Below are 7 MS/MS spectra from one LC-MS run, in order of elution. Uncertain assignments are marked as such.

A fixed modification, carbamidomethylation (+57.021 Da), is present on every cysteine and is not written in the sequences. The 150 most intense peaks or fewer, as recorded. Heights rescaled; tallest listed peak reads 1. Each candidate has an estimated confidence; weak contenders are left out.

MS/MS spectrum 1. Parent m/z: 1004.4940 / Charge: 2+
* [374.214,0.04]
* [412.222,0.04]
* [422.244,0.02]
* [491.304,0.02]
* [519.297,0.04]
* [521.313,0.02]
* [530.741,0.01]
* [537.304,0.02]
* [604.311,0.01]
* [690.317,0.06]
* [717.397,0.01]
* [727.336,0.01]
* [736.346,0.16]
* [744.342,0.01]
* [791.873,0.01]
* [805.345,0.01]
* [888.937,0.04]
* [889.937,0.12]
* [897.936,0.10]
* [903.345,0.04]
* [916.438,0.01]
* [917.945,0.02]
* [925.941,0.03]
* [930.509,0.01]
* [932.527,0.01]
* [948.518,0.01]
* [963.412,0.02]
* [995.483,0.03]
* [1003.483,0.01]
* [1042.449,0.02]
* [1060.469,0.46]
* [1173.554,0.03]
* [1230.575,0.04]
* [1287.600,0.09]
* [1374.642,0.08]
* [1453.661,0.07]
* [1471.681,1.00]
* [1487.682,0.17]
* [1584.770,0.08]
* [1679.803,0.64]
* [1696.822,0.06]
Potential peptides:
- VGGPP[Oxidation]LPSGGLPGTDNSDQAR: 35%
- VGGP[Oxidation]PLPSGGLPGTDNSDQAR: 35%
Assigned peaks (top candidate):
| m/z | ion |
|---|---|
| 374.214 | y3+ +QAR |
| 690.317 | y6+ +NSD |
| 805.345 | y7+ +D |
| 963.412 | y9+ +GT |
| 1060.469 | y10+ +P |
| 530.741 | y10++ |
| 1173.554 | y11+ +L |
| 1230.575 | y12+ +G |
| 1287.600 | y13+ +G |
| 1374.642 | y14+ +S |
| 1471.681 | y15+ +P |
| 736.346 | y15++ |
| 1584.770 | y16+ +L |
| 897.936 | y18++ +PP[Oxidation] |
| 537.304 | b6+ |
| 948.518 | b11+ |
| 1042.449 | y10-H2O+ |
| 1453.661 | y15-H2O+ |
| 727.336 | y15-H2O++ |
| 1679.803 | y17-H2O+ |
| 888.937 | y18-H2O++ |
| 917.945 | y19-NH3++ |
| 519.297 | b6-H2O+ |
| 930.509 | b11-H2O+ |
| 995.483 | prec-H2O++ |
| 412.222 | int(PSGGL) |

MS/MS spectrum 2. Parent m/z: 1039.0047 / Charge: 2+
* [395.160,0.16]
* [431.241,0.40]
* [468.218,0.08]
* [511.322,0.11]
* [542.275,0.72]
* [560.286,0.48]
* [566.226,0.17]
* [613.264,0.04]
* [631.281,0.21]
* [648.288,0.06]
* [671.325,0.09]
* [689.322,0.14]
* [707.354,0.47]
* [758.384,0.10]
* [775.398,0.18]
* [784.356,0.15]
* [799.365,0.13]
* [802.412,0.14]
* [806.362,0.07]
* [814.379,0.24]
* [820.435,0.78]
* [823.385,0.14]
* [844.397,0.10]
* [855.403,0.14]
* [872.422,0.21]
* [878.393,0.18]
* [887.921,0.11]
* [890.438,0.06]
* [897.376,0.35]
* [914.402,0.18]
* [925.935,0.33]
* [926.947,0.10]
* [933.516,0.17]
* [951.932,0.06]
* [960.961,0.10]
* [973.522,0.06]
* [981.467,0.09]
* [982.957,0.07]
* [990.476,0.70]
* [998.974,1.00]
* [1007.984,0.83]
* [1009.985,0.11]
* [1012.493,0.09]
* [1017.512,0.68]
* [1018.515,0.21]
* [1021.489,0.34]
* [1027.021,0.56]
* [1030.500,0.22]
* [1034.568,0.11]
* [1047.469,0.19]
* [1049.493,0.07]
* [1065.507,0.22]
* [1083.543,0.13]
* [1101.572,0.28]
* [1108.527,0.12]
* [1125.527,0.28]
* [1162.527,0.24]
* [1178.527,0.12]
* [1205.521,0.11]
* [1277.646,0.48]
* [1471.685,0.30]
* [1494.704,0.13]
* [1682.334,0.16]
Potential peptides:
- QLENYKNETILFEQQR + an aluminium ion in place of three protons (+23.958 Da) (site open): 90%
Assigned peaks:
| m/z | ion |
|---|---|
| 431.241 | y3+ +QQR |
| 560.286 | y4+ +E |
| 707.354 | y5+ +F |
| 820.435 | y6+ +L |
| 933.516 | y7+ +I |
| 1034.568 | y8+ +T |
| 1277.646 | y10+ +NE |
| 395.160 | b3+ +QLE[Cation:Al] |
| 914.402 | b7+ |
| 887.921 | b14++ |
| 951.932 | b15++ +Q |
| 542.275 | y4-H2O+ |
| 802.412 | y6-H2O+ |
| 897.376 | b7-NH3+ |
| 1030.500 | prec-NH3++ |

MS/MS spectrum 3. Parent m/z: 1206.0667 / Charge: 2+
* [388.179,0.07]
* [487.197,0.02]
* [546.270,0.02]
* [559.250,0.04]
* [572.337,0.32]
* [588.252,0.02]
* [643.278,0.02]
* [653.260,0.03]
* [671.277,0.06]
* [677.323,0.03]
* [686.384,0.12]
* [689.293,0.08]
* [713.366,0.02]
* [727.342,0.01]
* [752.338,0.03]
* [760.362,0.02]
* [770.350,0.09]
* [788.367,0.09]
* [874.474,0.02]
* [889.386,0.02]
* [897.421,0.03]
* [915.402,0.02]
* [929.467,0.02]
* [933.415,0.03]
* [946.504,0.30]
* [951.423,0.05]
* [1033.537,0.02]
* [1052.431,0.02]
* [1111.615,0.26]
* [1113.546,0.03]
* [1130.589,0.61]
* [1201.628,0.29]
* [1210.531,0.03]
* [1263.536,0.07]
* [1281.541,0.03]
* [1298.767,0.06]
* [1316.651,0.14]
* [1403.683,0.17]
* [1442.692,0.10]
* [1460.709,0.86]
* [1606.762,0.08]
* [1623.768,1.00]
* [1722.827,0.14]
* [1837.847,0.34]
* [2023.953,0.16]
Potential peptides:
- TTGQWDVYGSDAPSPYNPLQSK: 99%
Assigned peaks:
| m/z | ion |
|---|---|
| 572.337 | y5+ |
| 686.384 | y6+ +N |
| 946.504 | y8+ +PY |
| 1033.537 | y9+ +S |
| 1130.589 | y10+ +P |
| 1201.628 | y11+ +A |
| 1316.651 | y12+ +D |
| 1403.683 | y13+ +S |
| 1460.709 | y14+ +G |
| 1623.768 | y15+ +Y |
| 1722.827 | y16+ +V |
| 1837.847 | y17+ +D |
| 2023.953 | y18+ +W |
| 388.179 | b4+ |
| 689.293 | b6+ +WD |
| 788.367 | b7+ +V |
| 951.423 | b8+ +Y |
| 1281.541 | b12+ |
| 929.467 | y8-NH3+ |
| 1113.546 | y10-NH3+ |
| 1442.692 | y14-H2O+ |
| 1606.762 | y15-NH3+ |
| 671.277 | b6-H2O+ |
| 770.350 | b7-H2O+ |
| 933.415 | b8-H2O+ |
| 1263.536 | b12-H2O+ |
| 760.362 | a7+ |
| 487.197 | int(GQWD) |
| 559.250 | int(PSPYN) |
| 713.366 | int(PYNPLQ) |

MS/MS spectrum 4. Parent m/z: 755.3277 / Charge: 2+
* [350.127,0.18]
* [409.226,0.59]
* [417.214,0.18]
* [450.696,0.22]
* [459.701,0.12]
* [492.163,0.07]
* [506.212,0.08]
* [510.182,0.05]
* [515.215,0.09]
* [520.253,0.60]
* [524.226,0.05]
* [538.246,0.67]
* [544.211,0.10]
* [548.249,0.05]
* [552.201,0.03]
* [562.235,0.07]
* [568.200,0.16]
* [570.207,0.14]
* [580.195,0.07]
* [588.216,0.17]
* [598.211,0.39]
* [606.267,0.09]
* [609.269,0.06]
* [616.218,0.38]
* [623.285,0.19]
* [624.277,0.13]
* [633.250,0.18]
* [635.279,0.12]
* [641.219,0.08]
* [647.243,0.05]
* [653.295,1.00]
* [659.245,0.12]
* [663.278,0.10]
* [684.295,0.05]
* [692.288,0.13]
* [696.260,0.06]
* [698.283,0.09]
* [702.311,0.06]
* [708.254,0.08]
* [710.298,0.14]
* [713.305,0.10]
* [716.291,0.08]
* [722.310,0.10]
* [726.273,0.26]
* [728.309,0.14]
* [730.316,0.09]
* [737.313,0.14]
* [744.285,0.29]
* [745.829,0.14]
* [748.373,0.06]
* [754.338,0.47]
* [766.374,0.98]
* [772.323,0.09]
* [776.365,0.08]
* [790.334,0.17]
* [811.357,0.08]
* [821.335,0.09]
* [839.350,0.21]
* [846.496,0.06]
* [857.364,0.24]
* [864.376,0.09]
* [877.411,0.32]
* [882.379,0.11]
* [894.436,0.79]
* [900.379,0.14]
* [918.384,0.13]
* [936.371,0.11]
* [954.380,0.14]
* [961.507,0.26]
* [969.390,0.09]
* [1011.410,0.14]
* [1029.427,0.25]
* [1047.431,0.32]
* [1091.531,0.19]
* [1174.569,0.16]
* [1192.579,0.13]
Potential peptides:
- FDSLEQLDEFSR plus an aluminium ion in place of three protons (+23.958 Da), site not determined: 90%
Assigned peaks:
| m/z | ion |
|---|---|
| 409.226 | y3+ +FSR |
| 653.295 | y5+ +DE |
| 766.374 | y6+ +L |
| 894.436 | y7+ +Q |
| 1047.431 | y8+ +E[Cation:Al] |
| 524.226 | y8++ |
| 624.277 | y10++ +SL |
| 616.218 | b5+ |
| 744.285 | b6+ +Q |
| 857.364 | b7+ +L |
| 520.253 | y4-H2O+ |
| 635.279 | y5-H2O+ |
| 748.373 | y6-H2O+ |
| 877.411 | y7-NH3+ |
| 1029.427 | y8-H2O+ |
| 515.215 | y8-H2O++ |
| 598.211 | b5-H2O+ |
| 726.273 | b6-H2O+ |
| 839.350 | b7-H2O+ |
| 954.380 | b8-H2O+ |
| 716.291 | a6+ |
| 510.182 | int(E[Cation:Al]QLD) |

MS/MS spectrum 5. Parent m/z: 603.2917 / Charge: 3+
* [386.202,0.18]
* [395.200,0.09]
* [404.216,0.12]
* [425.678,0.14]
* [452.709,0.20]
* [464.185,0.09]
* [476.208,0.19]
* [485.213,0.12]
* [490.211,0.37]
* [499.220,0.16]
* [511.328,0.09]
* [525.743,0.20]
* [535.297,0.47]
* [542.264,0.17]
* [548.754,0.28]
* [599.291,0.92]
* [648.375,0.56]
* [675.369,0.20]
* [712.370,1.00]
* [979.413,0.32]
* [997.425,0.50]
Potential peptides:
- EEKNPIDFVLGFM[Oxidation]TK + an aluminium ion in place of three protons (+23.958 Da) (site open): 40%
Assigned peaks:
| m/z | ion |
|---|---|
| 395.200 | y3+ +M[Oxidation]TK |
| 542.264 | y4+ +F |
| 599.291 | y5+ +G |
| 712.370 | y6+ +L |
| 425.678 | b7++ |
| 997.425 | b8+ +F |
| 499.220 | b8++ |
| 548.754 | b9++ +V |
| 648.375 | y6-CH4SO+ |
| 979.413 | b8-H2O+ |
| 490.211 | b8-H2O++ |

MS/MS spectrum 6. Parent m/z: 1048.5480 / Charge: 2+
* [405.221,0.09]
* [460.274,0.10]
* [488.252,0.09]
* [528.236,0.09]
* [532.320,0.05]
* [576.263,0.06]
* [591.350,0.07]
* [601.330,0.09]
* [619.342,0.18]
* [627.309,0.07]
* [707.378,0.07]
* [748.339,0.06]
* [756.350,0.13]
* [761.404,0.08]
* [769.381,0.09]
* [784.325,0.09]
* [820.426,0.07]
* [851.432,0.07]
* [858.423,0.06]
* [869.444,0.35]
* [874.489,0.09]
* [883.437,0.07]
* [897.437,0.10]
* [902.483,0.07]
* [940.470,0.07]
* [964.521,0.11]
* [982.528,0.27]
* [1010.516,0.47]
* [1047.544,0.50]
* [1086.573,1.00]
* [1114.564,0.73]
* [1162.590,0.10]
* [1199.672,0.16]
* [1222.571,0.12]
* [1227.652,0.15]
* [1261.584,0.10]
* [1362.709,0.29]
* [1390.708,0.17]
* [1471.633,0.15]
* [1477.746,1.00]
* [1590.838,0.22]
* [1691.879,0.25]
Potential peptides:
- KFETLSYLPDLS[Formyl]DVELAK: 45%
Assigned peaks:
| m/z | ion |
|---|---|
| 460.274 | y4+ |
| 902.483 | y8+ |
| 1114.564 | y10+ +PD |
| 1227.652 | y11+ +L |
| 1390.708 | y12+ +Y |
| 1477.746 | y13+ +S |
| 1590.838 | y14+ +L |
| 1691.879 | y15+ +T |
| 405.221 | b3+ +KFE |
| 619.342 | b5+ +TL |
| 869.444 | b7+ +SY |
| 982.528 | b8+ +L |
| 769.381 | b13++ |
| 883.437 | b15++ +VE |
| 488.252 | b4-H2O+ |
| 601.330 | b5-H2O+ |
| 851.432 | b7-H2O+ |
| 964.521 | b8-H2O+ |
| 591.350 | a5+ |

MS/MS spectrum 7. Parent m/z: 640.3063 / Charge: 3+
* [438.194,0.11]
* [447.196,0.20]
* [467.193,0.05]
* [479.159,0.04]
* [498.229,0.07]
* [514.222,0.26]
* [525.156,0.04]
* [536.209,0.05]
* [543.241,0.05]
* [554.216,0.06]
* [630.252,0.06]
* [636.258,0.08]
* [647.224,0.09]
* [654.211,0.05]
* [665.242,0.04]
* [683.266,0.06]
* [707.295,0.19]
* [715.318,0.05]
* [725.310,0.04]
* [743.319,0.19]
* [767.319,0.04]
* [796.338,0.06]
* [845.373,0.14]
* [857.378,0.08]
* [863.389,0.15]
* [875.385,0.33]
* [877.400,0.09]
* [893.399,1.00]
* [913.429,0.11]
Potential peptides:
- AEAGGDELLGLPLESQQPA with an aluminium ion in place of three protons (+23.958 Da); the site is not settled: 40%
Assigned peaks:
| m/z | ion |
|---|---|
| 683.266 | y6+ |
| 796.338 | y7+ +L |
| 893.399 | y8+ +P |
| 743.319 | b8+ |
| 913.429 | b10+ +LG |
| 665.242 | y6-H2O+ |
| 875.385 | y8-H2O+ |
| 725.310 | b8-H2O+ |
| 707.295 | int(PLE[Cation:Al]SQQ) |

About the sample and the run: Species of origin: Arabidopsis thaliana. Experimental condition: strain: Col-0; time: 2.5 weeks growth; medium: soil, 16 hour photoperiod. enzyme=trypsin. MS/MS acquired on Q Exactive.